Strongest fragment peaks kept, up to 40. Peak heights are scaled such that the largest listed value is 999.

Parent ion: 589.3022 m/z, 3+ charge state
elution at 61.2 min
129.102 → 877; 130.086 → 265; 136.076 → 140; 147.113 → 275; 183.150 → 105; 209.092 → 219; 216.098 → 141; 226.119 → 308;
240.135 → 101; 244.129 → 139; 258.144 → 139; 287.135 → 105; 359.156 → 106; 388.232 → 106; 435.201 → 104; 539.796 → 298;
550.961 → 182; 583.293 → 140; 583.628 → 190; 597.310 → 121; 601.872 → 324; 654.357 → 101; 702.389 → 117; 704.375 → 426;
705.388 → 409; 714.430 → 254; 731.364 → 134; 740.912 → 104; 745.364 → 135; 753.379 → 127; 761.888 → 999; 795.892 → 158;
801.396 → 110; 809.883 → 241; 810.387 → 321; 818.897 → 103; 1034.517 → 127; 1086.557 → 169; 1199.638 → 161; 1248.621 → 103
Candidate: DKDTLDFIRNLC[Carbamidomethyl]QK (0.90)
Theoretical neutral mass: 1764.8829 Da | Intensity explained: 56% | Bonds covered: 7 of 13 | From protein: S1 RNA-binding domain-containing protein 1 (SRBD1, Q8N5C6) | Taxon: Homo sapiens
Fragment assignments: 129.10 [y(1)-H2O], 130.09 [y(1)-NH3], 147.11 [y(1)], 226.12 [b(2)-H2O], 244.13 [b(2)], 258.14 [y(2)-NH3], 359.16 [b(3)], 435.20 [y(3)], 539.80 [y(8)++], 550.96 [y(13)+++], 583.29 [precursor-H2O+++], 583.63 [precursor-NH3+++], 597.31 [y(9)++], 704.38 [y(11)++], 753.38 [y(12)-NH3++], 761.89 [y(12)++], 1086.56 [b(9)-H2O]

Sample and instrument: In terms of species, the sample is from Homo sapiens. Sample details: strain: U2OS; treatment: untreated; time: 0 h; extract: His10-SUMO-2 conjugate purification (denaturing). Enzyme used for proteolysis: trypsin. Fragmentation was carried out by HCD.